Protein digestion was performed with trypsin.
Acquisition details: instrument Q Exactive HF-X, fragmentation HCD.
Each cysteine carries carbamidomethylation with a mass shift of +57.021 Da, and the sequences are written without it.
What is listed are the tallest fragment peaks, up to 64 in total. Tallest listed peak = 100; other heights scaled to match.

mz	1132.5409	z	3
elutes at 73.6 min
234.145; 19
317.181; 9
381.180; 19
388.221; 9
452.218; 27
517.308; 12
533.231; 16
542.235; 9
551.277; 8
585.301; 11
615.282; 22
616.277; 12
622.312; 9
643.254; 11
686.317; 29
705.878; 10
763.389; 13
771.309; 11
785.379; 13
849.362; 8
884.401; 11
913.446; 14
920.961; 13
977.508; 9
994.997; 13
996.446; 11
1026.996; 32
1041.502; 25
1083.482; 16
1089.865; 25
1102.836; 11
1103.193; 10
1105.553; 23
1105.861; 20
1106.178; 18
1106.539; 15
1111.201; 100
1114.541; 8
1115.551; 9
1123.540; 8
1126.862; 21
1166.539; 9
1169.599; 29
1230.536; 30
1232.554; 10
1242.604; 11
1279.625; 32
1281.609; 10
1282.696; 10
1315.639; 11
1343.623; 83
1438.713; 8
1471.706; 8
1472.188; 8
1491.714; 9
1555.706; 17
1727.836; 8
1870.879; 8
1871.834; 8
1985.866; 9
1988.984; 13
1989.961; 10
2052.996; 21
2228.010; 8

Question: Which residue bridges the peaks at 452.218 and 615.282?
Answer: The spacing comes out at 163.064. That corresponds to tyrosine (Y), residue mass 163.063.

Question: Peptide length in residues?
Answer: Peptide length = 29 residues.

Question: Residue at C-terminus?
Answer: It is lysine (K).

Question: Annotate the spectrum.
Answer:
ion	m/z
y_2 +SK	234.15
y_3 +M(+15.99)	381.18
y_4 +A	452.22
y_5 +Y	615.28
y_6 +A	686.32
y_7 +V	785.38
y_8 +Q	913.45
y_9 +Q	1041.50
y_10 +K	1169.60
y_10^2+	585.30
y_11 +I	1282.70
y_12^2+ +Q	705.88
y_13^2+ +D	763.39
y_15 +SD	1727.84
y_16^2+ +L	920.96
y_18 +PD	2053.00
y_18^2+	1027.00
b_7	849.36
b_8 +F	996.45
b_9 +S	1083.48
b_9^2+	542.24
b_10 +F	1230.54
b_11 +L	1343.62
b_13 +PD	1555.71
b_16 +LSD	1870.88
b_17 +D	1985.87
y_3-CH4SO	317.18
y_4-CH4SO	388.22
y_9-CH4SO	977.51
y_18-CH4SO	1988.98
y_18-CH4SO^2+	995.00
b_9-H2O^2+	533.23
b_10-CH4SO	1166.54
b_11-CH4SO	1279.63
b_13-CH4SO	1491.71
precursor-NH3^3+	1126.86
int(PDLSDD)	643.25

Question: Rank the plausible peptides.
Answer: {"M(+15.99)RVTQGCFSFLPDLSDDQIKQQVAYAM(+15.99)SK": "99%"}

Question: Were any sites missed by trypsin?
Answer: Uncut after R2 and K20; total 2.

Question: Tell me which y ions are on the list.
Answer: y2, y3, y4, y5, y6, y7, y8, y9, y10, y11, y12, y13, y15, y16 and y18.

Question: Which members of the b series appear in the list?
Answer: b7, b8, b9, b10, b11, b13, b16 and b17.

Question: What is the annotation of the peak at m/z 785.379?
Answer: Assignment for m/z 785.379: y_7, i.e. the last 7 residues (VAYAMSK), charge 1+.